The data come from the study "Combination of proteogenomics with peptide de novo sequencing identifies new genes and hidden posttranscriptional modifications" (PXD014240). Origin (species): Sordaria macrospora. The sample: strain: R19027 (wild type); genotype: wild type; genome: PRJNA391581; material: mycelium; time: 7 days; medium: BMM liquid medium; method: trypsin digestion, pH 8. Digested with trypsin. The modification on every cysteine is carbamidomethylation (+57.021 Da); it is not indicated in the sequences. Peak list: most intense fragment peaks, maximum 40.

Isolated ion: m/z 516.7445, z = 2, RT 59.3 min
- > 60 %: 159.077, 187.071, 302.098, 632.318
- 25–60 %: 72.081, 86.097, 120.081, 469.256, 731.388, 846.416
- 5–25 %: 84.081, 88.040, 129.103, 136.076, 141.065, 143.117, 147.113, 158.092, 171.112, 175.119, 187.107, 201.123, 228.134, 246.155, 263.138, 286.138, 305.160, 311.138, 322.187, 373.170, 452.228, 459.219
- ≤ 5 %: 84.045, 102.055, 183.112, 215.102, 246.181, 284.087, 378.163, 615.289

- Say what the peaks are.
  imm V (72.08) | a1 (88.04) | imm F (120.08) | imm Y (136.08) | y1-NH3 (158.09) | a2 (159.08) | y1 (175.12) | b2 (187.07) | internal DV-CO (187.11) | internal DV (215.10) | internal VY (263.14) | b3-H2O (284.09) | internal ADV (286.14) | b3 (302.10) | y2-NH3 (305.16) | internal YF (311.14) | y2 (322.19) | internal DVY (378.16) | y3-NH3 (452.23) | y3 (469.26) | y4-NH3 (615.29) | y4 (632.32) | y5 (731.39) | y6 (846.42)

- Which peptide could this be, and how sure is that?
  DADVYFFR
Reliability: very high, 99%